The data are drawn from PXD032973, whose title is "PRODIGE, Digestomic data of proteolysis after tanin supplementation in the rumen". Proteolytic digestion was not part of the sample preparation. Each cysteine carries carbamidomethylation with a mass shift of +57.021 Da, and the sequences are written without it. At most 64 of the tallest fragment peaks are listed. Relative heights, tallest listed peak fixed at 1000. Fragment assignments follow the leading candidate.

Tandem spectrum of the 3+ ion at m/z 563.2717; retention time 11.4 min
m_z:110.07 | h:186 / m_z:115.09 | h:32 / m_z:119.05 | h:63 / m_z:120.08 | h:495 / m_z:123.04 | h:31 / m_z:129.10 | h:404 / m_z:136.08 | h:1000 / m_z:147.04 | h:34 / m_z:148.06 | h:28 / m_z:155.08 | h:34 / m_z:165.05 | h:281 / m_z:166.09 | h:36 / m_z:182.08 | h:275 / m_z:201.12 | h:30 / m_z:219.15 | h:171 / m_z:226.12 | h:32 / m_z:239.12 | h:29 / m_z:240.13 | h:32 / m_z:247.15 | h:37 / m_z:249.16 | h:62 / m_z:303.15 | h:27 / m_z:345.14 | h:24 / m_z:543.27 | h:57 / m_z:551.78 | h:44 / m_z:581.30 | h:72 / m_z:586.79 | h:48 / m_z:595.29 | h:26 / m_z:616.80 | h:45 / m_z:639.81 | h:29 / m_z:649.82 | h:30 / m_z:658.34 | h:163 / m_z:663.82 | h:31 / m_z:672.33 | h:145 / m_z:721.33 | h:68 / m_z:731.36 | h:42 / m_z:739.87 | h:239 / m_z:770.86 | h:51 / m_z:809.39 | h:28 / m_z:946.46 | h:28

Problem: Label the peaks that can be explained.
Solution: 110.07 immonium H | 120.08 immonium F | 136.08 immonium Y | 155.08 int PG | 182.08 y1 | 219.15 a2 | 247.15 b2 | 345.14 y2 | 543.27 b8-NH3(2+) | 551.78 b8(2+) | 586.79 b9-NH3(2+) | 595.29 b9(2+) | 639.81 y10(2+) | 663.82 b11-NH3(2+) | 672.33 b11(2+) | 721.33 y11(2+) | 770.86 y12(2+) | 809.39 b6 | 946.46 b7

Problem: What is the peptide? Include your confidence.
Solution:
1. FVYRENHRSPGYY (99%)

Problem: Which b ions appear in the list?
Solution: b2, b6, b7, b8, b9 and b11.

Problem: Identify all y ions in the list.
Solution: y1, y2, y10, y11 and y12.